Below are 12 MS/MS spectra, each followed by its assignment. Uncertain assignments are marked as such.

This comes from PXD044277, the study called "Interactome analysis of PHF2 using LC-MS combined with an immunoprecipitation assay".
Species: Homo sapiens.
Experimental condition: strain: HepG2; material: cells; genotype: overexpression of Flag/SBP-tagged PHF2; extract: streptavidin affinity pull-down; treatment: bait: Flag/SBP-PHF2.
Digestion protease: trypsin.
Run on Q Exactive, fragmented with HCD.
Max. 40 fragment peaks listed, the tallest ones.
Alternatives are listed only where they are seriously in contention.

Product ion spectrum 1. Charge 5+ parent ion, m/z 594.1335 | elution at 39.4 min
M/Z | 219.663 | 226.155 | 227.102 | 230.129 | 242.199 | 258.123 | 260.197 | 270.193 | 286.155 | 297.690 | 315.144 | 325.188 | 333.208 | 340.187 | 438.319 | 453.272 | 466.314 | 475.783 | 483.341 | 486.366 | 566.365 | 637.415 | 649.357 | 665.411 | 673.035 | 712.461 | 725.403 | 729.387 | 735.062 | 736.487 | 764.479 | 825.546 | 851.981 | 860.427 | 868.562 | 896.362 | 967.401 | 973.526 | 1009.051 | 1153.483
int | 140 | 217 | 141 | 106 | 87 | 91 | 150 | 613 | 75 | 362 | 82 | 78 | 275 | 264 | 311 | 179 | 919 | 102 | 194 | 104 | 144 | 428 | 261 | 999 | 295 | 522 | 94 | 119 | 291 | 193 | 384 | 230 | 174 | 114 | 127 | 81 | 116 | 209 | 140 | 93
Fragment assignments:
- y2 +LK, 260.197
- y4 +LL, 486.366
- y6 +PE, 712.461
- y7 +L, 825.546
- y15 2+, 851.981
- y17 2+ +GW, 973.526
- y17 3+, 649.357
- y18 2+ +A, 1009.051
- y18 3+, 673.035
- y19 3+ +W, 735.062
- b2 +RI, 270.193
- b4 +PV, 466.314
- b5 2+ +Q, 297.690
- b6 +A, 665.411
- b6 2+, 333.208
- b7 +V, 764.479
- b8 2+ +W, 475.783
- a2, 242.199
- a4, 438.319
- a6, 637.415
- a7, 736.487
- PK internal, 226.155
- PE internal, 227.102
- WA-CO internal, 230.129
- WA internal, 258.123
- VW internal, 286.155
- WAG internal, 315.144
- PVQ internal, 325.188
- LPE internal, 340.187
- LPEL internal, 453.272
Best hit: RIPVQAVWAGWGH(cam)ASENPKLPELLLK
Assignment confidence: 20%
Alternatives: RIPVQAVWAGWGHASE(cam)NPKLPELLLK 10%; RIPVQAVWAGWGHASENPK(cam)LPELLLK 10%
The fragments leave the site open.

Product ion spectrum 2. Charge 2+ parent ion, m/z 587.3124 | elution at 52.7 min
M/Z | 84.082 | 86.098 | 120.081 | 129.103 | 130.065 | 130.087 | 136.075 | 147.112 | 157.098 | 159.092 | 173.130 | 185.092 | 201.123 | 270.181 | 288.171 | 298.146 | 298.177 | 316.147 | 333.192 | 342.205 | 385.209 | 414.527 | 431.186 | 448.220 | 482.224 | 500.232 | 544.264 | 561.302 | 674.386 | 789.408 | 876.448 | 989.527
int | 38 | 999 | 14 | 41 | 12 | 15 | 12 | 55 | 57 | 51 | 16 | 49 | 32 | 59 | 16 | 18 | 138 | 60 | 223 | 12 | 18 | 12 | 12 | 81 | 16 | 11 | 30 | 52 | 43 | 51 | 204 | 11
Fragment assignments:
- y1 +K, 147.112
- y2 +W, 333.192
- y3 +D, 448.220
- y4 +L, 561.302
- y5 +I, 674.386
- y6 +D, 789.408
- y7 +S, 876.448
- y8 +I, 989.527
- b2 +(fo)-GV, 185.092
- b3 +I, 298.177
- b4 +S, 385.209
- b5 +D, 500.232
- y1-H2O, 129.103
- y1-NH3, 130.087
- y3-NH3, 431.186
- b5-H2O, 482.224
- a2, 157.098
- a3, 270.181
- IS-CO internal, 173.130
- IS internal, 201.123
- ISD internal, 316.147
- immonium K-NH3, 84.082
- immonium L/I, 86.098
- immonium W, 159.092
Best hit: (fo)-GVISDILDWK
Assignment confidence: 90%
Chemical formula: C54H84N12O17
Taxon: Homo sapiens

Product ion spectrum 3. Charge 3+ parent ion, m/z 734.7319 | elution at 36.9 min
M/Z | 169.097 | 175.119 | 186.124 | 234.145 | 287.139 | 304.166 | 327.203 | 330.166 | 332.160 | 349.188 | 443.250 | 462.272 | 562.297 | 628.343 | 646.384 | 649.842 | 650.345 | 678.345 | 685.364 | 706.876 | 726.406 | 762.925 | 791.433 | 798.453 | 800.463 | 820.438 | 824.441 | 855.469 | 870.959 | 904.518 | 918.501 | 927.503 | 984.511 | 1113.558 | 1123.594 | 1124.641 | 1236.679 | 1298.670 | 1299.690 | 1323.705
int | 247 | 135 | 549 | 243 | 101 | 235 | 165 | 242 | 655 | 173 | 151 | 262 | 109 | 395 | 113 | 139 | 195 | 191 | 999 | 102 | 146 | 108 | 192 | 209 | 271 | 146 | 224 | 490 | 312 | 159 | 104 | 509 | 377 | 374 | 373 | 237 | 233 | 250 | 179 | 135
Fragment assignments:
- y1 +R, 175.119
- y5, 628.343
- y6 +G, 685.364
- y7 +I, 798.453
- y8 +G, 855.469
- y9 +E, 984.511
- y10 +E, 1113.558
- y12 +GK, 1298.670
- y12 2+, 649.842
- y14 2+ +II, 762.925
- y15 2+ +D, 820.438
- y16 2+ +T, 870.959
- y17 2+ +I, 927.503
- b2 +YK(cam), 349.188
- b3 +I, 462.272
- b5 +TD, 678.345
- b6 +I, 791.433
- b7 +I, 904.518
- y17-H2O 2+, 918.501
- b2-NH3, 332.160
- GK internal, 186.124
- ITD internal, 330.166
- ITDI internal, 443.250
- y12 2+ isotope, 650.345
Best hit: YK(cam)ITDIIGKEEGIGPENLR
Assignment confidence: 40%
Alternatives: (cam)-YKITDIIGKEEGIGPENLR 35%
The fragments leave the site open.

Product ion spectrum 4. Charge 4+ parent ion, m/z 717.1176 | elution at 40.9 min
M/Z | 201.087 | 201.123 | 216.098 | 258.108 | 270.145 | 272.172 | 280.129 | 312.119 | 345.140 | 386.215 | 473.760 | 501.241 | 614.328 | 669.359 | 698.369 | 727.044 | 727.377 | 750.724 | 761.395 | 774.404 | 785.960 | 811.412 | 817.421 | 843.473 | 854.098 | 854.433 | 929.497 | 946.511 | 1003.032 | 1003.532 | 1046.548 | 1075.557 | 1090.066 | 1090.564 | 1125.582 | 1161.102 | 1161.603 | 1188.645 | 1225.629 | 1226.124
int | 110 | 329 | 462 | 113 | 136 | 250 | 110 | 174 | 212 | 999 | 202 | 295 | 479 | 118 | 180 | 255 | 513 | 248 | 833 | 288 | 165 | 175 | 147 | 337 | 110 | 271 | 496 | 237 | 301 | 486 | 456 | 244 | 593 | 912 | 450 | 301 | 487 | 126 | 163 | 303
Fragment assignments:
- y2 +PR, 272.172
- y3 +N, 386.215
- y4 +D, 501.241
- y5 +I, 614.328
- y6 +F, 761.395
- y7 +K(cam), 946.511
- y7 2+, 473.760
- y8 +E, 1075.557
- y9 +I, 1188.645
- y12 2+ +RLL, 785.960
- y13 2+ +D, 843.473
- y15 2+ +GD, 929.497
- y16 2+ +F, 1003.032
- y17 2+ +S, 1046.548
- y18 2+ +S, 1090.066
- y18 3+, 727.044
- y19 2+ +A, 1125.582
- y19 3+, 750.724
- y20 2+ +A, 1161.102
- y20 3+, 774.404
- y21 2+ +E, 1225.629
- y21 3+, 817.421
- b2 +LS, 201.123
- b3-H2O, 270.145
- EA internal, 201.087
- SQ internal, 216.098
- QE internal, 258.108
- SQE internal, 345.140
- y18 3+ isotope, 727.377
- y16 2+ isotope, 1003.532
- y18 2+ isotope, 1090.564
- y20 2+ isotope, 1161.603
- y21 2+ isotope, 1226.124
Best hit: LSSQEAASSFGDDRLLIEK(cam)FIDNPR
Assignment confidence: 90%
Chemical formula: C124H197N35O43
Taxon: Homo sapiens

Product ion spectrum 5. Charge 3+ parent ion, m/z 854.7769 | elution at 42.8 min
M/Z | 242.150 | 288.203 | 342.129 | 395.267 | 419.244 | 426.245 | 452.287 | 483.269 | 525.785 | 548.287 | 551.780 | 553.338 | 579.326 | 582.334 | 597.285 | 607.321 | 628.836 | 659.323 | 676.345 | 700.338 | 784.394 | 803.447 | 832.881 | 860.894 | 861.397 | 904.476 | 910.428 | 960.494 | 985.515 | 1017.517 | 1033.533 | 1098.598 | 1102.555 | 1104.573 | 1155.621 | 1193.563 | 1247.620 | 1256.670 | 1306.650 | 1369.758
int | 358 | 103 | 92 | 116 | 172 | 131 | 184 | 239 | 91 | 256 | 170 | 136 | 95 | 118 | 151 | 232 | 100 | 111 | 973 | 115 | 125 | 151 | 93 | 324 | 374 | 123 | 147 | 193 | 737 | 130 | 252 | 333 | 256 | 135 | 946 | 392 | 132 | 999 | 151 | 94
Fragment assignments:
- y2 +IR, 288.203
- y3 +M, 419.244
- y4 +E, 548.287
- y5 +Q, 676.345
- y8 +D(-h2o)LV, 985.515
- y9 +L, 1098.598
- y10 +G, 1155.621
- y11 +T, 1256.670
- y11 2+, 628.836
- y12 +I, 1369.758
- b2 +LQ, 242.150
- b5 +VEH, 607.321
- b7 +PV, 803.447
- b9 +TE, 1033.533
- b10 +C(cam), 1193.563
- b10 2+, 597.285
- b11 +I, 1306.650
- y5-NH3, 659.323
- y19-H2O 2+, 1102.555
- a5, 579.326
- PVTEC(cam)I internal, 700.338
Best hit: LQVEHPVTEC(cam)ITGLD(-h2o)LVQEMIR
Assignment confidence: 85%
Chemical formula: C111H184N30O35S2
Taxon: Homo sapiens

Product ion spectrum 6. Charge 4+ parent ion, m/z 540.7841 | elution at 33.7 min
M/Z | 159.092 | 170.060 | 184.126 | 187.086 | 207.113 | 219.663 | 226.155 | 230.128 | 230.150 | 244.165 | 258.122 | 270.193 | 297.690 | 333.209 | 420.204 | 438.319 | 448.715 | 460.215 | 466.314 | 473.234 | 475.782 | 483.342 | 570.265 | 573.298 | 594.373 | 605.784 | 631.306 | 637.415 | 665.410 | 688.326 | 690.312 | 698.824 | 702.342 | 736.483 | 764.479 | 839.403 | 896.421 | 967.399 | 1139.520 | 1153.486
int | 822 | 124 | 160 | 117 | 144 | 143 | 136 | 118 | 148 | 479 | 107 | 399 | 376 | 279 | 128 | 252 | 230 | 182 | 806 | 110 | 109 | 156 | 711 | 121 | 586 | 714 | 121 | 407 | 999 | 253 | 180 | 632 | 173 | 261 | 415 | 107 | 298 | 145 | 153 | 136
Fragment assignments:
- y2 +PK, 244.165
- y5 +SE(cam)N, 631.306
- y6 +A, 702.342
- y7 +H, 839.403
- y7 2+, 420.204
- y8 +G, 896.421
- y8 2+, 448.715
- y10 +GW, 1139.520
- y10 2+, 570.265
- y11 2+ +A, 605.784
- y12 2+ +W, 698.824
- b2 +RI, 270.193
- b3 2+ +P, 184.126
- b4 +V, 466.314
- b5 +Q, 594.373
- b5 2+, 297.690
- b6 +A, 665.410
- b6 2+, 333.209
- b7 +V, 764.479
- b8 2+ +W, 475.782
- y2-H2O, 226.155
- y12-NH3 2+, 690.312
- a4, 438.319
- a6, 637.415
- a7, 736.483
- WA-CO internal, 230.128
- WA internal, 258.122
- immonium W, 159.092
Best hit: RIPVQAVWAGWGHASE(cam)NPK
Assignment confidence: 70%

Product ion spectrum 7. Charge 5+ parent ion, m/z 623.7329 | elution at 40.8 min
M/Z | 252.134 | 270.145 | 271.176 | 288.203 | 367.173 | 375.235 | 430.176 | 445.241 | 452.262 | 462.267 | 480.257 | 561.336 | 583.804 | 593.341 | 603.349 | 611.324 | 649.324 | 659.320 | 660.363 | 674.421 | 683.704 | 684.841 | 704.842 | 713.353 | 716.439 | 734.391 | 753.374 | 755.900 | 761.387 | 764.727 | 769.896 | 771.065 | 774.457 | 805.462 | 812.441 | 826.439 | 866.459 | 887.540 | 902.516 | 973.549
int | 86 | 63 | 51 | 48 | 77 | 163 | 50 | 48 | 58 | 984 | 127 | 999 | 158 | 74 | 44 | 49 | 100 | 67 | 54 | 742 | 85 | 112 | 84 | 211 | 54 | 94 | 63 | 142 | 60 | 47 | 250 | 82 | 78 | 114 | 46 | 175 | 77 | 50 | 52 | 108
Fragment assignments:
- y2 +LR, 288.203
- y3 +S, 375.235
- y4 +S, 462.267
- y5 +V, 561.336
- y6 +L, 674.421
- y7 +M, 805.462
- b4, 367.173
- b5 +I, 480.257
- b6 +L, 593.341
- b7 +C(cam), 753.374
- b8 +I, 866.459
- b10 2+ +K(cam)D, 583.804
- b11 2+ +M, 649.324
- b12 2+ +A, 684.841
- b13 2+ +G, 713.353
- b14 2+ +L, 769.896
- b15 2+ +L, 826.439
- b19 3+, 683.704
- y2-NH3, 271.176
- y4-NH3, 445.241
- b13-NH3 2+, 704.842
- b14-NH3 2+, 761.387
- a5, 452.262
- PTA-H2O internal, 252.134
- PTA internal, 270.145
- PTAC(cam) internal, 430.176
Best hit: AGTHILC(cam)IK(cam)DMAGLLKPTAC(cam)TMLVSSLR
Assignment confidence: 45%
Alternatives: AGTHILC(cam)IKD(cam)MAGLLKPTAC(cam)TMLVSSLR 25%
The fragments leave the site open.

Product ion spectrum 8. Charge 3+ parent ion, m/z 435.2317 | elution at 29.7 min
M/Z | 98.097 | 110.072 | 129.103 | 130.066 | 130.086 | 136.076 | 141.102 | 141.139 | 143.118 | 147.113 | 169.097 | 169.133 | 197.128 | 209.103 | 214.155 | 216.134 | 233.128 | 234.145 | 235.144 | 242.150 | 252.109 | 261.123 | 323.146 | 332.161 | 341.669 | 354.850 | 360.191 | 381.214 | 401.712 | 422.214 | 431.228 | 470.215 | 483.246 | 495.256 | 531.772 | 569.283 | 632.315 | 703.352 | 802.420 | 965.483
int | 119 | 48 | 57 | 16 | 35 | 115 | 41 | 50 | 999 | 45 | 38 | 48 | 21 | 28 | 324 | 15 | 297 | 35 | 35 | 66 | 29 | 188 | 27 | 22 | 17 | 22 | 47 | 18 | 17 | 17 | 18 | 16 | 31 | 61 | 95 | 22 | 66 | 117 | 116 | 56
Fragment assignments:
- y1 +K, 147.113
- y2 +S, 234.145
- y3 +F, 381.214
- y4 +N, 495.256
- y5 +H, 632.315
- y6 +A, 703.352
- y7 +V, 802.420
- y7 2+, 401.712
- y8 +Y, 965.483
- y8 2+, 483.246
- y9 2+ +P, 531.772
- y9 3+, 354.850
- b2 +(cam)-IA, 242.150
- y1-H2O, 129.103
- y1-NH3, 130.086
- y2-H2O, 216.134
- a1, 143.118
- a2, 214.155
- AP-CO internal, 141.102
- AP internal, 169.097
- AH internal, 209.103
- PY-CO internal, 233.128
- HN internal, 252.109
- PY internal, 261.123
- AHN internal, 323.146
- APY internal, 332.161
- PYV internal, 360.191
- VAHN internal, 422.214
- APYV internal, 431.228
- AHNF internal, 470.215
- immonium H, 110.072
- immonium Y, 136.076
Best hit: (cam)-IAPYVAHNFSK
Assignment confidence: 70%

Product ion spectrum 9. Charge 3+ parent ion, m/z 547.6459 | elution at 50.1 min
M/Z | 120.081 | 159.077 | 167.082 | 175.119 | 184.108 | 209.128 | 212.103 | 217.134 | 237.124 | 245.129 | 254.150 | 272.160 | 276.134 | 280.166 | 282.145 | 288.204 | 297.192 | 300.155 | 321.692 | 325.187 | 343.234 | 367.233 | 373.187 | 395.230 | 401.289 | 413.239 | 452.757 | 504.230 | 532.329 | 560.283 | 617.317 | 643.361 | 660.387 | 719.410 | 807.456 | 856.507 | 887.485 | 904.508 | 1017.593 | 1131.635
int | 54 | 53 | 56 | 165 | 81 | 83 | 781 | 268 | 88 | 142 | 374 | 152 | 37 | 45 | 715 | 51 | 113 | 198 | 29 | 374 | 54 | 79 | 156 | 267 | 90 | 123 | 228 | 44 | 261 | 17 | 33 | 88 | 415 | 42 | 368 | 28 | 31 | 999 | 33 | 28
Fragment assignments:
- y1 +R, 175.119
- y2 +L, 288.204
- y3 +L, 401.289
- y4 +M, 532.329
- y5 +Q, 660.387
- y6 +F, 807.456
- y7 +P, 904.508
- y7 2+, 452.757
- y8 +I, 1017.593
- y9 +N, 1131.635
- b2 +E(cam)L, 300.155
- b3 +I, 413.239
- y5-NH3, 643.361
- y7-NH3, 887.485
- b2-H2O, 282.145
- b3-H2O, 395.230
- b6-H2O, 719.410
- a1, 159.077
- a2, 272.160
- PN-CO internal, 184.108
- PN internal, 212.103
- PF-CO internal, 217.134
- PF internal, 245.129
- FQ internal, 276.134
- IPN internal, 325.187
- PFQ internal, 373.187
- PFQM internal, 504.230
- PFQML internal, 617.317
- immonium F, 120.081
Best hit: E(cam)LIPNIPFQMLLR
Assignment confidence: 60%
Alternatives: (cam)-ELIPNIPFQMLLR 10%
The fragments leave the site open.

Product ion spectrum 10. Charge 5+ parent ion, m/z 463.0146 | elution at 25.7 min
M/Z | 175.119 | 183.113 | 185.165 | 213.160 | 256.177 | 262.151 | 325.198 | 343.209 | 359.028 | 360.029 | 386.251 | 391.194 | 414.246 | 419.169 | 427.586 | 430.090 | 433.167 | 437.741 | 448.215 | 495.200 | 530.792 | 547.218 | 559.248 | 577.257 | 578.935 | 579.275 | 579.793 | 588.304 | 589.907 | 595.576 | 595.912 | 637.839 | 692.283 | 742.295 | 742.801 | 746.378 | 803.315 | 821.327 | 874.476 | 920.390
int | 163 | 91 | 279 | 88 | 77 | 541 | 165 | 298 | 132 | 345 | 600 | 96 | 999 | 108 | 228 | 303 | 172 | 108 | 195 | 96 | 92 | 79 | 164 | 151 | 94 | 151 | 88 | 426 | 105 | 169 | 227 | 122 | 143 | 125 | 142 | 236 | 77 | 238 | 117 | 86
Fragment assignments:
- y1 +R, 175.119
- y2 +S, 262.151
- y3 +E, 391.194
- y4 +G, 448.215
- y5 +E, 577.257
- y6 +D, 692.283
- y7 +E, 821.327
- y8 +V, 920.390
- y12 2+, 742.295
- y12 3+, 495.200
- y15 3+ +N(deam)SV, 595.576
- b2 +RV, 256.177
- b3 +S, 343.209
- b4 +A, 414.246
- b15 3+, 578.935
- y5-H2O, 559.248
- y7-H2O, 803.315
- b3-H2O, 325.198
- a4, 386.251
- b15 3+ isotope, 579.275
- y15 3+ isotope, 595.912
- y12 2+ isotope, 742.801
Best hit: RVSALN(deam)SVHC(cam)EHVEDEGESR
Assignment confidence: 90%
Chemical formula: C92H147N31O37S
Taxon: Homo sapiens

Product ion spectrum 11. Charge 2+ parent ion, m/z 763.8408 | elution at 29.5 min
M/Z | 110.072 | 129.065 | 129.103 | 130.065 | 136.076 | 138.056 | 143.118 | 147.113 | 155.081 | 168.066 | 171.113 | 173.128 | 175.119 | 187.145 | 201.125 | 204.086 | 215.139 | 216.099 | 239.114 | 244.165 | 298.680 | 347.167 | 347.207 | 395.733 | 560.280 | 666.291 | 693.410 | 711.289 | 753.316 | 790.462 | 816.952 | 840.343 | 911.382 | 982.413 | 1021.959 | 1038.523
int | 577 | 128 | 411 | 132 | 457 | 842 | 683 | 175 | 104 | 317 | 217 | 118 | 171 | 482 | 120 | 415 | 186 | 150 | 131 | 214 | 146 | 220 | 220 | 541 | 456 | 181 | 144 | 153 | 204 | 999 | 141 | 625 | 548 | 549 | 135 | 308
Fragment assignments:
- y1 +R, 175.119
- y2 +D(cam), 347.167
- y5 +FGD, 666.291
- y6 +S, 753.316
- y7 +S, 840.343
- y8 +A, 911.382
- y9 +A, 982.413
- b2 +LS, 201.125
- a2, 173.128
Best hit: LSSQEAASSFGDD(cam)R
Assignment confidence: 70%

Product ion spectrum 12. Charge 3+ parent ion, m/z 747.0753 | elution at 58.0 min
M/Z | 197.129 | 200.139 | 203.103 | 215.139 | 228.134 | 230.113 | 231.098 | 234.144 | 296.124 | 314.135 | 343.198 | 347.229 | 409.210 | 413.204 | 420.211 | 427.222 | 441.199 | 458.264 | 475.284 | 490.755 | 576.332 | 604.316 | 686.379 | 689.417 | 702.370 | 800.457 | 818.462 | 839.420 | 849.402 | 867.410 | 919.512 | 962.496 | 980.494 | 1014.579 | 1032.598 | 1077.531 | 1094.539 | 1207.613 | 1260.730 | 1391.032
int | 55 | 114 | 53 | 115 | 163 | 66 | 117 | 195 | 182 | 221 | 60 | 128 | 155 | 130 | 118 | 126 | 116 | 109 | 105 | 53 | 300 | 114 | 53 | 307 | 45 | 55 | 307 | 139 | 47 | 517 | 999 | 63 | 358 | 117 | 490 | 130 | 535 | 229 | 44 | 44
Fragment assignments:
- y2 +SK, 234.144
- y3 +L, 347.229
- y4 +Q, 475.284
- y5 +T, 576.332
- y6 +L, 689.417
- y7 +E, 818.462
- y8 +T, 919.512
- y9 +L, 1032.598
- b3 +DPT, 314.135
- b4 +L, 427.222
- b8, 867.410
- b9 +L, 980.494
- b10 +N, 1094.539
- b11 +I, 1207.613
- y4-NH3, 458.264
- y7-H2O, 800.457
- y9-H2O, 1014.579
- b3-H2O, 296.124
- b4-H2O, 409.210
- b8-H2O, 849.402
- b9-H2O, 962.496
- a8, 839.420
- TL-H2O internal, 197.129
- LN-CO internal, 200.139
- TE-CO internal, 203.103
- TL internal, 215.139
- LN internal, 228.134
- TQ internal, 230.113
- TE internal, 231.098
- LTQ internal, 343.198
- TLTD(-h2o) internal, 413.204
- LTD(-h2o)E internal, 441.199
Best hit: DPTLTD(-h2o)ELLNILTELTQLSK
Assignment confidence: 70%
Alternatives: DPTLTDE(-h2o)LLNILTELTQLSK 10%; DPTLT(-h2o)DELLNILTELTQLSK 5%
The fragments leave the site open.
Taxon: Homo sapiens